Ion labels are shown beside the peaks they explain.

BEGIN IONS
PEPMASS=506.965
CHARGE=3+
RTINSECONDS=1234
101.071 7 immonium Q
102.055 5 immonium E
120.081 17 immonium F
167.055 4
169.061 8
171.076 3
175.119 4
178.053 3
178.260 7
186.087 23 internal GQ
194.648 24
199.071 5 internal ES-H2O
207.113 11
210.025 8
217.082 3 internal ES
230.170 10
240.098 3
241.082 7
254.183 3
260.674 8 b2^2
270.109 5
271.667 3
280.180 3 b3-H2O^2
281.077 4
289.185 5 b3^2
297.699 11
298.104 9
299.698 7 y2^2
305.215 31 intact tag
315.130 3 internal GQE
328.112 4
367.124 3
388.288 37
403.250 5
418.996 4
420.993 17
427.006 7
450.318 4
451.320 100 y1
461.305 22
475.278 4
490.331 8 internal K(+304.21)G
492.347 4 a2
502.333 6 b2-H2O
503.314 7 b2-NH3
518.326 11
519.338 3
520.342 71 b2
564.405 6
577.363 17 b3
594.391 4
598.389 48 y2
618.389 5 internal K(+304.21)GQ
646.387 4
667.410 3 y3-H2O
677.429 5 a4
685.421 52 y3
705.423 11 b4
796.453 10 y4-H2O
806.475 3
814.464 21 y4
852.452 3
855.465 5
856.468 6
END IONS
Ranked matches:
  SK(+304.21)GQESFK(+304.21): very strong
Modified residues: a TMTpro tag on K2 and a TMTpro tag on K8; Formula: C55[13C]14H113N13[15N]4O20; Monoisotopic mass: 1517.8699 Da; Bonds covered: 6 of 7; Taxon: Mus musculus

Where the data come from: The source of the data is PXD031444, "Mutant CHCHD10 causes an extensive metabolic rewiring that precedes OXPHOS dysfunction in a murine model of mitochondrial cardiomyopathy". Source species: Mus musculus. Sample details: material: heart. Protein digestion was performed with trypsin. Run on Orbitrap Fusion Lumos, fragmented with HCD.